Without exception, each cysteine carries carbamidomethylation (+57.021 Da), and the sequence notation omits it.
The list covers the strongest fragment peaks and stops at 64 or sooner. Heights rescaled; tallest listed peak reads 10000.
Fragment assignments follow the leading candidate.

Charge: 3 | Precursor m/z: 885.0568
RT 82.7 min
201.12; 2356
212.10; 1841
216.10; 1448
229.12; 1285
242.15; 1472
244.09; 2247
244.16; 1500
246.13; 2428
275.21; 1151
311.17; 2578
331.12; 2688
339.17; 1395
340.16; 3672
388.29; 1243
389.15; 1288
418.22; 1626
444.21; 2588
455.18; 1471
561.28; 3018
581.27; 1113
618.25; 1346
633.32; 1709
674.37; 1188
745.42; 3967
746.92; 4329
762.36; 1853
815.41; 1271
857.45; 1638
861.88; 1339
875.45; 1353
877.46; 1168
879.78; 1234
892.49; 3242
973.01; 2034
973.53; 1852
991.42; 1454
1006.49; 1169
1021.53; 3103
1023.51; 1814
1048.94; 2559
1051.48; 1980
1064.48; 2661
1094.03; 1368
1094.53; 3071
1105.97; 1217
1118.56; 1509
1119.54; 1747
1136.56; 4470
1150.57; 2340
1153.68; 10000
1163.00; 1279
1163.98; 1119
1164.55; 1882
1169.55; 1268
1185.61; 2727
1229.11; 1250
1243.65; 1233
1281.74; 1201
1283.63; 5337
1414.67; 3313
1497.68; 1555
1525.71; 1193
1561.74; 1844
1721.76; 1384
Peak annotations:
201.12 b2
275.21 y2
311.17 b3-H2O
331.12 internal-SQD
388.29 y3
444.21 b4
745.42 y7
892.49 y8
991.42 y16²⁺
1021.53 y9
1048.94 y17²⁺
1136.56 y10
1163.00 y19²⁺
1283.63 y11
1414.67 y12
1561.74 y13
1721.76 y14
Assignment: LSQDIDMECFMFDEFGANDIKK
Chance of being right: 0.99
Molecular formula: C115H173N27O39S3
Mass error: -2.3 ppm
Share of listed intensity explained: 33%
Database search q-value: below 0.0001

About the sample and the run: Derived from Nasonia vitripennis. Protease used: trypsin. MS used: Q Exactive HF.